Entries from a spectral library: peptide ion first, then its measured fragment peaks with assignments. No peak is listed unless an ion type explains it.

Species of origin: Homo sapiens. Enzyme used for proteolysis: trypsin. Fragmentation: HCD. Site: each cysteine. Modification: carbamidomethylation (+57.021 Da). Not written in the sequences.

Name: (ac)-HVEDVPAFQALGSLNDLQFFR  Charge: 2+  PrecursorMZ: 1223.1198
152.082 ; intensité 0.161 a(1)
175.118 ; intensité 0.031 y(1)
180.077 ; intensité 0.039 b(1)
251.150 ; intensité 0.131 a(2)
261.134 ; intensité 0.099 b(2)-H2O
279.145 ; intensité 0.254 b(2)
408.185 ; intensité 0.079 b(3)
469.252 ; intensité 0.029 y(3)
505.204 ; intensité 0.089 b(4)-H2O
523.214 ; intensité 0.420 b(4)
594.288 ; intensité 0.136 a(5)
604.271 ; intensité 0.076 b(5)-H2O
622.283 ; intensité 0.526 b(5)
710.397 ; intensité 0.115 y(5)
790.376 ; intensité 0.059 b(7)
912.479 ; intensité 0.039 y(16)++
961.997 ; intensité 0.032 y(17)++
1065.500 ; intensité 0.041 b(9)
1139.591 ; intensité 0.026 y(9)
1196.606 ; intensité 0.164 y(10)
1214.105 ; intensité 0.203 parent-H2O++
1249.609 ; intensité 0.057 b(11)
1309.696 ; intensité 0.109 y(11)
1380.725 ; intensité 0.138 y(12)
1491.776 ; intensité 0.027 y(13)-NH3
1508.778 ; intensité 0.113 y(13)
1655.846 ; intensité 0.079 y(14)
1726.880 ; intensité 0.052 y(15)
1806.897 ; intensité 0.058 y(16)-NH3
1823.940 ; intensité 1.000 y(16)
1923.016 ; intensité 0.104 y(17)
Posterior probability: 99%

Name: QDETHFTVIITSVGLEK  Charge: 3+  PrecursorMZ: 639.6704
120.081 ; intensité 0.383 imm. F
129.103 ; intensité 0.084 y(1)-H2O
130.086 ; intensité 0.038 y(1)-NH3
143.118 ; intensité 0.039 int(GL-CO)
147.113 ; intensité 0.042 y(1)
171.114 ; intensité 0.050 int(GL)
215.138 ; intensité 0.054 int(IT)
226.082 ; intensité 0.073 b(2)-H2O
244.094 ; intensité 0.043 b(2)
244.129 ; intensité 0.053 int(SVG)
258.145 ; intensité 0.090 y(2)-H2O
297.119 ; intensité 0.059 b(5)-H2O++
370.652 ; intensité 0.207 b(6)-H2O++
421.178 ; intensité 0.125 b(7)-H2O++
446.260 ; intensité 0.387 y(4)
456.174 ; intensité 0.054 b(4)-H2O
470.712 ; intensité 0.254 b(8)-H2O++
545.329 ; intensité 0.272 y(5)
593.229 ; intensité 0.092 b(5)-H2O
632.359 ; intensité 0.405 y(6)
733.407 ; intensité 1.000 y(7)
741.279 ; intensité 0.084 b(6)-NH3
841.352 ; intensité 0.075 b(7)-H2O
846.491 ; intensité 0.466 y(8)
940.416 ; intensité 0.118 b(8)-H2O
941.405 ; intensité 0.254 b(8)-NH3
958.430 ; intensité 0.094 b(8)
1054.479 ; intensité 0.101 b(9)-NH3
Posterior probability: 99%

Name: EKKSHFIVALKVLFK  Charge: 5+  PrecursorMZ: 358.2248
120.082 ; intensité 0.239 imm. F
129.103 ; intensité 0.553 y(1)-H2O
130.087 ; intensité 0.049 y(1)-NH3
147.113 ; intensité 0.106 y(1)
233.166 ; intensité 0.047 int(FI-CO)
253.142 ; intensité 1.000 b(6)+++
261.160 ; intensité 0.049 int(FI)
276.170 ; intensité 0.075 y(2)-H2O
294.183 ; intensité 0.186 y(2)
296.665 ; intensité 0.085 b(5)-H2O++
317.719 ; intensité 0.060 y(5)++
370.199 ; intensité 0.318 b(6)-H2O++
374.265 ; intensité 0.067 y(6)++
407.268 ; intensité 0.087 y(3)
409.780 ; intensité 0.512 y(7)++
426.743 ; intensité 0.496 b(7)-H2O++
435.747 ; intensité 0.080 b(7)++
459.314 ; intensité 0.185 y(8)++
476.277 ; intensité 0.108 b(8)-H2O++
506.336 ; intensité 0.285 y(4)
634.429 ; intensité 0.270 y(5)
747.512 ; intensité 0.064 y(6)
Posterior probability: 99%

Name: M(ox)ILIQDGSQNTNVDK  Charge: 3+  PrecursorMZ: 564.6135
101.071 ; intensité 0.307 imm. Q
129.102 ; intensité 0.463 y(1)-H2O
130.086 ; intensité 0.183 y(1)-NH3
147.113 ; intensité 0.393 y(1)
197.128 ; intensité 0.122 b(2)-CH4SO
198.087 ; intensité 0.105 int(SQ-H2O)
199.181 ; intensité 0.208 int(IL-CO)
216.098 ; intensité 0.306 int(SQ)
227.175 ; intensité 0.099 int(IL)
233.132 ; intensité 0.733 a(2)
244.093 ; intensité 0.140 int(QD)
244.129 ; intensité 0.152 y(2)-H2O
261.127 ; intensité 0.512 b(2)
262.140 ; intensité 0.437 y(2)
310.212 ; intensité 0.117 b(3)-CH4SO
361.208 ; intensité 0.213 y(3)
374.211 ; intensité 1.000 b(3)
459.300 ; intensité 0.123 a(4)
475.251 ; intensité 0.174 y(4)
487.295 ; intensité 0.319 b(4)
576.299 ; intensité 0.327 y(5)
673.315 ; intensité 0.144 y(6)-NH3
690.342 ; intensité 0.522 y(6)
801.371 ; intensité 0.195 y(7)-NH3
818.400 ; intensité 0.111 y(7)
905.433 ; intensité 0.102 y(8)
Posterior probability: 99%